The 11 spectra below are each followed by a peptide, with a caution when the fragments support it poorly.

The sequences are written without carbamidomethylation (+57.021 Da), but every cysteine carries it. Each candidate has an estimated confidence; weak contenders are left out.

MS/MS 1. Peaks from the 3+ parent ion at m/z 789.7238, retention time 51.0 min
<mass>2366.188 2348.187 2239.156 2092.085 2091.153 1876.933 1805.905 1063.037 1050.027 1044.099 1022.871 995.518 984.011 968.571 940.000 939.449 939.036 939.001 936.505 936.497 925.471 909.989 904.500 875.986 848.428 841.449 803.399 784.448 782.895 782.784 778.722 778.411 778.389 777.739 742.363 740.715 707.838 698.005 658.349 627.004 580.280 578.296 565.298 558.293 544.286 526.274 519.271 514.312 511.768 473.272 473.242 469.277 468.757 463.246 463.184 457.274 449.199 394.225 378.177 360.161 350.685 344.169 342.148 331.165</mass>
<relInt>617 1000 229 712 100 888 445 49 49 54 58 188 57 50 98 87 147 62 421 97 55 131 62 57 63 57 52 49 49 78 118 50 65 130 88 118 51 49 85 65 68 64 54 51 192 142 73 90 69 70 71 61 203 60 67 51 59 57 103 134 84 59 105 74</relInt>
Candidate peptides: {"EFTLAEIEHFVDPENKSHPK": "low"}
Precursor neutral mass: 2366.150 Da
Peak labels: 360.161: b3-H2O, 378.177: b3, 468.757: y8++, 473.242: b4-H2O, 526.274: y9++, 544.286: b5-H2O, 936.497: y8, 995.518: y17++, 1805.905: y15, 1876.933: y16

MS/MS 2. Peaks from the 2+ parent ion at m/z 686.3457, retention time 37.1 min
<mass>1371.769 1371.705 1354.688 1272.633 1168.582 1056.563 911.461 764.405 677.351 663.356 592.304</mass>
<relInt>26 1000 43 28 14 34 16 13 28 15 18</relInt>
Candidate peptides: {"VSEQFTAMFRR": "low"}
Precursor neutral mass: 1370.677 Da
Peak labels: 592.304: y4-NH3, 677.351: p-H2O++, 911.461: y7-NH3, 1272.633: y10

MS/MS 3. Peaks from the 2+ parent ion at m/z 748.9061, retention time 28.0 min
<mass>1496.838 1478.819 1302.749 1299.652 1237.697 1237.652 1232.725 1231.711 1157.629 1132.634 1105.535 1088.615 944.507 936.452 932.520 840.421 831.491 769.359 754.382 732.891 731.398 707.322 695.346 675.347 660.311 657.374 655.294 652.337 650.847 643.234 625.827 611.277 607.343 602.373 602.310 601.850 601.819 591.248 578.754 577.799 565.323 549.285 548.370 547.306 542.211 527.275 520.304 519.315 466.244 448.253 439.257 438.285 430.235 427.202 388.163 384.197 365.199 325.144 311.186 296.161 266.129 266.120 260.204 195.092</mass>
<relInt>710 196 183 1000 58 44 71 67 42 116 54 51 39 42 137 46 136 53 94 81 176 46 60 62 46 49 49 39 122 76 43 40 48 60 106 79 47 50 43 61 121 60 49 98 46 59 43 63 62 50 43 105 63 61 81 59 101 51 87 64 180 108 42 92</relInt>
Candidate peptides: {"GHAVTVTNDGATILK": "fairly high"}
Backbone bonds with an ion: 6 of 14
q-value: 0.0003
Protein match: T-complex protein 1 subunit beta (CCT2, Q940P8)
Residues: 53-67
Precursor neutral mass: 1495.798 Da
Peak labels: 195.092: b2, 260.204: y2, 266.129: b3, 365.199: b4, 466.244: b5, 547.306: b6-H2O, 565.323: b6, 932.520: y9, 1132.634: y11, 1231.711: y12, 1302.749: y13, 1496.838: p

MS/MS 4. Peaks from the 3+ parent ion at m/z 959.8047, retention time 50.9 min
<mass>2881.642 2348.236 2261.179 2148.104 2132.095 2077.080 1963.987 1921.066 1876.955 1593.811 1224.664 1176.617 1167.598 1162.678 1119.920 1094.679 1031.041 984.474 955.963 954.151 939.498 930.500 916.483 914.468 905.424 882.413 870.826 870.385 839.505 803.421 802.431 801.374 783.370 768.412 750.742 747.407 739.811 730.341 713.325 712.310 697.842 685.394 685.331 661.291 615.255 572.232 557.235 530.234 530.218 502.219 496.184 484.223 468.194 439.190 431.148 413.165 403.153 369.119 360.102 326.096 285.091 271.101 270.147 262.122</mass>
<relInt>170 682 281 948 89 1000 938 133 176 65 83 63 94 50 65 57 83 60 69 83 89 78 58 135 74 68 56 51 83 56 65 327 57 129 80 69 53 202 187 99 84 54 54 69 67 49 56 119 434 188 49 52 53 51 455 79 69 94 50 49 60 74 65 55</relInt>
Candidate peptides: {"DADEVSLALSNSIATEALHGDISQHQR": "fairly high"}
Backbone bonds with an ion: 7 of 26
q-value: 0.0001
Precursor neutral mass: 2876.392 Da
Peak labels: 403.153: a4, 431.148: b4, 502.219: a5, 530.218: b5, 730.341: b7, 783.370: b8-H2O, 801.374: b8, 914.468: b9, 954.151: p-NH3+++, 1876.955: y17, 1963.987: y18, 2077.080: y19, 2148.104: y20, 2261.179: y21, 2348.236: y22

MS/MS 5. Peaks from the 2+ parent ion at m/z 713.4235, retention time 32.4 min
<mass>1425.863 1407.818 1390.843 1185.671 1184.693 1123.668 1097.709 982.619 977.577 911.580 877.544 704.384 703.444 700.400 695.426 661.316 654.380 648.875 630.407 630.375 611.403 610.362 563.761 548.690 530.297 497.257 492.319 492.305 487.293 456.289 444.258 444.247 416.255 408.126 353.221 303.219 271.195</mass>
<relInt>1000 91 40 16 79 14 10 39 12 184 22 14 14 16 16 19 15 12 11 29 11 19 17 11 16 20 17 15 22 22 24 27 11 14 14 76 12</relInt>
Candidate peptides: {"KLSDAPLAIVDKR": "fairly high"}
Backbone bonds with an ion: 5 of 12
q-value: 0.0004
Precursor neutral mass: 1424.832 Da
Peak labels: 303.219: y2, 416.255: a4, 444.247: b4, 456.289: y8++, 630.407: y5, 911.580: y8, 982.619: y9, 1123.668: b11, 1184.693: y11, 1425.863: p

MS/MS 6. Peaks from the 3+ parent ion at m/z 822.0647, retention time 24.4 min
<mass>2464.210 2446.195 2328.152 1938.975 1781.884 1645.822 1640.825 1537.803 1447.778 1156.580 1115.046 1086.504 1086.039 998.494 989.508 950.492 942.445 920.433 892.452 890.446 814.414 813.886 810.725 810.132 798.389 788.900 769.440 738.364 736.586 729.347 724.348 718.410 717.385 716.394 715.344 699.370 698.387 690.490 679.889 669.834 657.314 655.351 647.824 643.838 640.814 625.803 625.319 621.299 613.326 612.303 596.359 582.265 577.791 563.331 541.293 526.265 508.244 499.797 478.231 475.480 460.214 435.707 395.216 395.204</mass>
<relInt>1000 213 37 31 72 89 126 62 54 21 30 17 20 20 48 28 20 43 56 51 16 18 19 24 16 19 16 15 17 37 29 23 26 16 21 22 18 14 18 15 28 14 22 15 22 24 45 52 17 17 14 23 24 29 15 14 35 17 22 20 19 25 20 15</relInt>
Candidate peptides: {"HTGVMVGMGQKDAYVGDEAQSKR": "fairly high"}
Backbone bonds with an ion: 8 of 22
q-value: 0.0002
Precursor neutral mass: 2463.172 Da
Peak labels: 395.204: b4, 435.707: b9++, 508.244: b5-H2O, 612.303: y11++, 621.299: b12++, 625.319: b6, 647.824: b13-H2O++, 669.834: y12++, 729.347: b14-H2O++, 788.900: y14-H2O++, 890.446: y8, 920.433: y17++, 989.508: y9, 1938.975: y18

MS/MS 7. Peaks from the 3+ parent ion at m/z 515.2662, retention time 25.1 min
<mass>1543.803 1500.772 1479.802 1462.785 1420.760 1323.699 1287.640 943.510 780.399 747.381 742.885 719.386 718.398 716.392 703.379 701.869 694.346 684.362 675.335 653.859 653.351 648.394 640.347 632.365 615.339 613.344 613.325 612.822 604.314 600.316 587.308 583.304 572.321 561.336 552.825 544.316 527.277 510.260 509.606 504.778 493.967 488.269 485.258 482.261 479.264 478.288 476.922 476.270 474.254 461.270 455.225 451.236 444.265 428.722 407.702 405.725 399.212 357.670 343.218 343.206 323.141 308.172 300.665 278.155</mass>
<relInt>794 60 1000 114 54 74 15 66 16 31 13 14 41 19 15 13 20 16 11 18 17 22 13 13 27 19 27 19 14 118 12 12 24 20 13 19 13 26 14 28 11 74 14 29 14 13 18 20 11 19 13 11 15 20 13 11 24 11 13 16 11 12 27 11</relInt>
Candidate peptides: {"RVSEQFTAM(ox)FRR": "fairly high"}
Backbone bonds with an ion: 5 of 11
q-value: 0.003
Precursor neutral mass: 1542.777 Da
Peak labels: 343.206: b3, 399.212: y6++, 451.236: b8-H2O++, 455.225: b4-NH3, 461.270: y3-NH3, 478.288: y3, 572.321: a5, 600.316: b5, 632.365: y5-CH4SO, 694.346: y11++, 719.386: a6, 747.381: b6

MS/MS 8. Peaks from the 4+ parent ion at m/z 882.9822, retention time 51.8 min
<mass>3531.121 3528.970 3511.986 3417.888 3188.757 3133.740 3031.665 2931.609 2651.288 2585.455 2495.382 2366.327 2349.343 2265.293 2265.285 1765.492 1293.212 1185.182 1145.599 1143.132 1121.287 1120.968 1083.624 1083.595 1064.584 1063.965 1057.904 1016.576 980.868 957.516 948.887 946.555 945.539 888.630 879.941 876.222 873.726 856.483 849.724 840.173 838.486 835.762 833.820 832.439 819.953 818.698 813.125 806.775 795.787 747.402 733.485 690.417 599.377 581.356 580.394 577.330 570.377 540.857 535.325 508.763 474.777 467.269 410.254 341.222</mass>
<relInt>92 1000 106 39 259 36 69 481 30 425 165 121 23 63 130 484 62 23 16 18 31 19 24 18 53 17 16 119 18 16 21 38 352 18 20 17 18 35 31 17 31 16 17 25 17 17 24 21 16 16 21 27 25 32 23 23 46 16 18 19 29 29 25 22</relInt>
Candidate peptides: {"IGGIGTVPVGRVETGMIKPGM(ox)VVTFAPTGLTTEVK": "very low", "IGGIGTVPVGRVETGM(ox)IKPGMVVTFAPTGLTTEVK": "very low"}
Positional isomers that this scan does not fully resolve.
Precursor neutral mass: 3527.900 Da
Peak labels for the first candidate: 341.222: b4, 410.254: internal PVGR, 577.330: y5, 690.417: y6, 945.539: y9, 1016.576: y10, 2265.285: b23, 2366.327: b24, 2495.382: b25-H2O, 2931.609: y28, 3188.757: y31, 3528.970: p

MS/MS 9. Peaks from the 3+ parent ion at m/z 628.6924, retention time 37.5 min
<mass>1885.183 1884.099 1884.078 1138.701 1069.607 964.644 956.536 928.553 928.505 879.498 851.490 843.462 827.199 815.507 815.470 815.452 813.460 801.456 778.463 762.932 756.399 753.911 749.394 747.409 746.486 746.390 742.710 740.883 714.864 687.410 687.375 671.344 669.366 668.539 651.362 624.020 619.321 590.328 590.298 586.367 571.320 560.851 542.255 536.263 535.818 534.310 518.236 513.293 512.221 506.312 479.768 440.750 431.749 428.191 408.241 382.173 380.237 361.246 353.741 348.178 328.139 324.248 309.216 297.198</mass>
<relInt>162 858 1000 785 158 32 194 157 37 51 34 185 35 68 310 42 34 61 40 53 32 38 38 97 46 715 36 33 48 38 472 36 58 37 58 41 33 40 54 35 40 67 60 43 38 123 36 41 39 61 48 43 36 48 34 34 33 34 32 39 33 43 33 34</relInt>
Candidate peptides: {"TIRYPDPLIKPNDTIK": "fairly high"}
Backbone bonds with an ion: 7 of 15
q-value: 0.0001
Precursor neutral mass: 1883.055 Da
Peak labels: 361.246: y3, 408.241: y7++, 506.312: a4, 534.310: b4, 560.851: y10-H2O++, 590.328: y5, 669.366: y6-H2O, 687.375: y6, 746.390: b6, 753.911: b13-NH3++, 815.470: y7, 928.553: y8, 956.536: b8, 1069.607: b9, 1138.701: y10, 1884.078: p

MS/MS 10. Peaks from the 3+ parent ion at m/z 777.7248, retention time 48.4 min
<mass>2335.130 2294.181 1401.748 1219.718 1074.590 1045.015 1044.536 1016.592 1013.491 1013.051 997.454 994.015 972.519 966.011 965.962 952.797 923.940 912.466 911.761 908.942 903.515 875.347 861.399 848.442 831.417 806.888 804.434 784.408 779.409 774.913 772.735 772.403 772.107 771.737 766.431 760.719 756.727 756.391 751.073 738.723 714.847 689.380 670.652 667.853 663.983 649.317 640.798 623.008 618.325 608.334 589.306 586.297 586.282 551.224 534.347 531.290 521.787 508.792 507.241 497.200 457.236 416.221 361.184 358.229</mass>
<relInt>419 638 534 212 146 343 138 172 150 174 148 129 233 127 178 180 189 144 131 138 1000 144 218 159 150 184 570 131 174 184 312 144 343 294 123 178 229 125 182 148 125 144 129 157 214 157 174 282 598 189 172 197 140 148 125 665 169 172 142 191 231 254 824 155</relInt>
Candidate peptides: {"KDLYGNIVLSGGTTM(ox)FSGIADR": "fairly high"}
Backbone bonds with an ion: 9 of 21
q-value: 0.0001
Precursor neutral mass: 2330.153 Da
Peak labels: 361.184: y3, 457.236: y4-NH3, 507.241: y9++, 508.792: b9++, 531.290: y5, 586.282: y11++, 618.325: y6, 714.847: y14++, 771.737: p-H2O+++, 804.434: b7, 848.442: b16-H2O++, 903.515: b8, 1013.491: y9, 1016.592: b9, 1044.536: y20++, 1401.748: b14-H2O

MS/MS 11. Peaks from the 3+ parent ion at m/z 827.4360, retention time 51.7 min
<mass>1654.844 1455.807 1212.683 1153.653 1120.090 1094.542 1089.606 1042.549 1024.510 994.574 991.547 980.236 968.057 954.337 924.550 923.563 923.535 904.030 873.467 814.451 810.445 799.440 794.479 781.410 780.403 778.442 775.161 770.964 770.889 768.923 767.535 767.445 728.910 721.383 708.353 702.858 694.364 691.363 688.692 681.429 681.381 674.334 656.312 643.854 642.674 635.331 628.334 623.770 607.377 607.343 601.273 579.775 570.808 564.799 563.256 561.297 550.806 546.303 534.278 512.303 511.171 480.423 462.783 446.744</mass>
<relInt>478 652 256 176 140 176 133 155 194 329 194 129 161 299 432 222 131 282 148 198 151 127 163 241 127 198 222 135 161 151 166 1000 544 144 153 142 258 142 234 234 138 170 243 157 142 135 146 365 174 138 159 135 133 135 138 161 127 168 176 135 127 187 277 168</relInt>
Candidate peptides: {"GSASDQKPGPVPFFAAGVSSVLHPK": "fairly high"}
Backbone bonds with an ion: 10 of 24
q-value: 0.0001
Precursor neutral mass: 2479.286 Da
Peak labels: 534.278: internal PFFAA, 561.297: b12++, 656.312: b7-H2O, 708.353: b14++, 728.910: y14++, 767.445: y7, 770.889: b16-NH3++, 778.442: y15++, 923.535: y9, 968.057: y19++, 994.574: y10, 1024.510: b11, 1089.606: y21++, 1212.683: y12

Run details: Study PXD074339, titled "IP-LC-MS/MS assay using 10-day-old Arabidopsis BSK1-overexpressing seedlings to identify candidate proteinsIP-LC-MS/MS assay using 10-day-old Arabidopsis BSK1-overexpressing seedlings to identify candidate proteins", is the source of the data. The sample analysed here came from Arabidopsis thaliana. Seedling proteins extracted in sucrose/Tris buffer, anti-GFP magnetic bead immunoprecipitation, DTT reduction, iodoacetamide alkylation, trypsin digestion; Easy-nLC 1200 coupled to timsTOF Pro LC-MS/MS. Peptides were produced with trypsin as the protease. Spectra from timsTOF Pro, fragmentation method CID.